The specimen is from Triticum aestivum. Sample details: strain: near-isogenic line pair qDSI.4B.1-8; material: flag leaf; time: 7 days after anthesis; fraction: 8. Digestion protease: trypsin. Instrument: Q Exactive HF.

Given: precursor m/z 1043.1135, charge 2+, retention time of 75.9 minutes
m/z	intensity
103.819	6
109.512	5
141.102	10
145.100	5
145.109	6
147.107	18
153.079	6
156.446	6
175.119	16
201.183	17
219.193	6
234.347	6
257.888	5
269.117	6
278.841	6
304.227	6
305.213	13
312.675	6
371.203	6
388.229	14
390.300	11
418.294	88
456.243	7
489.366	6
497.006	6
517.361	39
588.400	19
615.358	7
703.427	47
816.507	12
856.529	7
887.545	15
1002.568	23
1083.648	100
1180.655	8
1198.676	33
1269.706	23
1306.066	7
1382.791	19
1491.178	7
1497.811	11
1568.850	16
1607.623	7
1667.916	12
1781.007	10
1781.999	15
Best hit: [+304.2054]-LVADLAN[+0.9840]GAVLLLENVR
Chance of being right: 0.99
PTMs: an iTRAQ 8-plex tag on the N-terminus and deamidation on N7
Calculated monoisotopic mass: 2084.2148 Da
Precursor error: -1.1 ppm
Cleavages seen: 10 of 16
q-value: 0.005
Precursor neutral mass: 2084.212 Da
Residues whose order the peaks leave open: G8-V10, L11-E14, N15-V16
Peak labels:
mz,ion
175.119,y1
388.229,y3
856.529,y7
1083.648,y10
1198.676,y11
1269.706,y12
1382.791,y13
1497.811,y14
1568.850,y15
1667.916,y16
418.294,b1
517.361,b2
588.400,b3
703.427,b4
816.507,b5
887.545,b6
1002.568,b7
371.203,y3-NH3
1180.655,y11-H2O
390.300,a1
489.366,a2
456.243,int LENV
305.213,cleaved tag